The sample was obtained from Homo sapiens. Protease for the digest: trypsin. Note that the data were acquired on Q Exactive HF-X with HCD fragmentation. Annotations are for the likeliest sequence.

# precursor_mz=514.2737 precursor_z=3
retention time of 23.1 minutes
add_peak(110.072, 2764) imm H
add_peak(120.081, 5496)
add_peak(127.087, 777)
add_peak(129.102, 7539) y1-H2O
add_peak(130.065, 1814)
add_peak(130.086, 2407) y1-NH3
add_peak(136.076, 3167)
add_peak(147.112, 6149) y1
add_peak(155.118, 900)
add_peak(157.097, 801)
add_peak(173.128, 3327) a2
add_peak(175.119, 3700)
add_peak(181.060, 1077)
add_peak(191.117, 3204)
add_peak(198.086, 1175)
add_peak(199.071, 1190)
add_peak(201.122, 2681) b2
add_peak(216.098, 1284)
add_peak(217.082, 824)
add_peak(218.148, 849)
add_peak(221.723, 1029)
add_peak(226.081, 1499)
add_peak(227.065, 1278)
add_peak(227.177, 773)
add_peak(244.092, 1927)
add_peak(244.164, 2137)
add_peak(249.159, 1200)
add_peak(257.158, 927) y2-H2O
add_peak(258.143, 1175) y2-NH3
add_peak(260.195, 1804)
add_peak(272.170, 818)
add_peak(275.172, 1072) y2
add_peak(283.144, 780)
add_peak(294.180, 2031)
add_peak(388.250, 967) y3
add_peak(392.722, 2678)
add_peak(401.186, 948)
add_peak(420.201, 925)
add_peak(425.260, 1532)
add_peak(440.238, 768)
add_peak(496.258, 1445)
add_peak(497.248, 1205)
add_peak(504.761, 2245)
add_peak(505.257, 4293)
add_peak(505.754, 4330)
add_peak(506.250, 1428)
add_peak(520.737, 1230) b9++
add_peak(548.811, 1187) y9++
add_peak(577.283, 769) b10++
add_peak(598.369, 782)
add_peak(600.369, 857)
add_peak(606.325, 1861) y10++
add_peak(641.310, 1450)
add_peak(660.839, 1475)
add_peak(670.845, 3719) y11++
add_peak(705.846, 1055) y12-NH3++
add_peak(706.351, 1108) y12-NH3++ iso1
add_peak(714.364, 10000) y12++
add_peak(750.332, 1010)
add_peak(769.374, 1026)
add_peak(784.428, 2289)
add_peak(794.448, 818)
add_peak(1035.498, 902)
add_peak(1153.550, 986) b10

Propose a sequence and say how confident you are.
LSEDSSRHQLLQK
Reliability: 99%